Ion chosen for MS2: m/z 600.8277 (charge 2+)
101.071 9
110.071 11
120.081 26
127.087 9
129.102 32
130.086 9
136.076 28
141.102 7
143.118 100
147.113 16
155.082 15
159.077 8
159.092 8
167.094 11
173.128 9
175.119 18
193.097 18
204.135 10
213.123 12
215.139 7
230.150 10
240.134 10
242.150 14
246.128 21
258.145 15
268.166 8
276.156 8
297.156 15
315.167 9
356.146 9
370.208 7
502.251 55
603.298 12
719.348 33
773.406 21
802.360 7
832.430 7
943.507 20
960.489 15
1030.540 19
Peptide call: [Carbamidomethyl]-ISGLGLTPEEK
Estimated confidence: likely, 80%
Lower-ranked matches: something unlisted (long shot, 20%)
Neutral mass: 1199.641 Da
Assignments:
  129.102 y1-H2O
  130.086 y1-NH3
  143.118 a1
  147.113 y1
  215.139 internal LT
  230.150 a2
  240.134 b2-H2O
  258.145 b2
  276.156 y2
  297.156 b3-H2O
  315.167 b3
  356.146 internal PEE
  502.251 y4
  603.298 y5
  773.406 y7
  943.507 y9
  1030.540 y10

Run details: Biological source: Equus caballus. Sample details: material: embryo (conceptus). Protein digestion was performed with trypsin. Acquisition: HCD on Q Exactive HF.